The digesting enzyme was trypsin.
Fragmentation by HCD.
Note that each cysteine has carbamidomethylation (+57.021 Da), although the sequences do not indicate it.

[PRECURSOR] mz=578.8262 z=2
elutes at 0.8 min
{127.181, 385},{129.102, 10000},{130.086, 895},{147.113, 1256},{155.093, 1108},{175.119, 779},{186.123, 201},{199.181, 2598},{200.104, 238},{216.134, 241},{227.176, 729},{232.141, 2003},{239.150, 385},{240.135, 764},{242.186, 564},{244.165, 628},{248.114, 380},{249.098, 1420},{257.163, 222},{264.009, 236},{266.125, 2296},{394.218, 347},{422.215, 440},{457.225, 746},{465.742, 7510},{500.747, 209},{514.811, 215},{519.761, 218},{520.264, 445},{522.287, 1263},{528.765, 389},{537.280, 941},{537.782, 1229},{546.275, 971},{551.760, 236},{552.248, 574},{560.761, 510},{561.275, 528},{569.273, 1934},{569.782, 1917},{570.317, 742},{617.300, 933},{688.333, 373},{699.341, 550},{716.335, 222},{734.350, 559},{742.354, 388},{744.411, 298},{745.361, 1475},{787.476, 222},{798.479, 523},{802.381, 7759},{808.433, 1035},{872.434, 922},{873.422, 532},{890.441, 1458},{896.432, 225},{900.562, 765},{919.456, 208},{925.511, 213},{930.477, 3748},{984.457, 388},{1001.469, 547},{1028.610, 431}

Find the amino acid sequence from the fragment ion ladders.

For the precursor at m/z 578.8262 in charge state 2+, the neutral mass is 1155.638 Da.

From a start of water plus a proton (19.018), the y ions read from the C-terminal end:
y1 175.119: +156.101 = R
y2 232.141: +57.022 = G
y 617.300: +385.159 = a gap of unknown composition
y 688.333: +71.033 = A
y 745.361: +57.028 = G
y 802.381: +57.020 = G
y 930.477: +128.096 = K
Mass difference, last y ion to MH+: 226.17 = a gap consistent with L/I + L/I

b fragments, read from the N-terminus, starting with one proton (1.007):
b2 227.176: +226.169 = a gap consistent with L/I + L/I
b 925.511: +698.335 = a gap of unknown composition
From: last b ion; to: whole peptide (MH+ - H2O); difference: 213.12 = possibly G + R, or N + V (order not shown)

Together the steps give <226.169>KGGA<385.159>GR, with each open stretch written as its mass.

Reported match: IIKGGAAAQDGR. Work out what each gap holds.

226.169: II, 226.168 by calculation
385.159: AAQD, 385.160 by calculation
The whole peptide comes to 1155.636 Da, against 1155.638 measured.

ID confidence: 99%
Peak annotations:
- 175.119: y1
- 186.123: int KG
- 199.181: a2
- 200.104: int AQ
- 227.176: b2
- 232.141: y2
- 242.186: int IK
- 457.225: y10-NH3(2+)
- 465.742: y10(2+)
- 522.287: y11(2+)
- 570.317: precursor-NH3(2+)
- 617.300: y6
- 688.333: y7
- 745.361: y8
- 802.381: y9
- 925.511: b10
- 930.477: y10